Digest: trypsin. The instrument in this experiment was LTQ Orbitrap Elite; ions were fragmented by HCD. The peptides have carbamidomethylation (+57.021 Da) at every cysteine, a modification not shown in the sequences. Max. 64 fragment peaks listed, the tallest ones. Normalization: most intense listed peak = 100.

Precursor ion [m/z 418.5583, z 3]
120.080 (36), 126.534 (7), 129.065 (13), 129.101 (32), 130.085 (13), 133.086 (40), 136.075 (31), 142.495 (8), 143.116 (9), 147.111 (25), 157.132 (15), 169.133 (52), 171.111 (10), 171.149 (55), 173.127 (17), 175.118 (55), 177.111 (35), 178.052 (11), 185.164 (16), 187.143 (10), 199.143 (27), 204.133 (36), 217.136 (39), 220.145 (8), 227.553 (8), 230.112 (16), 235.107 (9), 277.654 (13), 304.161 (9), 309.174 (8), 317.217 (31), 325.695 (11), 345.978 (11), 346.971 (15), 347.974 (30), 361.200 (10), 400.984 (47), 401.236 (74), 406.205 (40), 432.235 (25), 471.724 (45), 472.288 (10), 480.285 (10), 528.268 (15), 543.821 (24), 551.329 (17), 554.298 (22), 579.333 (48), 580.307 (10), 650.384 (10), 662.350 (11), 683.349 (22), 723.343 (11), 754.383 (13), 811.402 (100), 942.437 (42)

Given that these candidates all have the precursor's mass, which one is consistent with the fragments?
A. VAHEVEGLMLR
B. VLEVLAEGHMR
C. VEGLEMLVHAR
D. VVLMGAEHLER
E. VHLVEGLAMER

Answer: D
b and y ion matches: 2 for A, 1 for B, 2 for C, 12 for D and 2 for E.

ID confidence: very strong, 99%
Peak annotations: 175.118 -> y1 | 304.161 -> y2 | 554.298 -> y4 | 277.654 -> y4++ | 683.349 -> y5 | 754.383 -> y6 | 811.402 -> y7 | 406.205 -> y7++ | 942.437 -> y8 | 471.724 -> y8++ | 528.268 -> y9++ | 199.143 -> b2 | 171.149 -> a2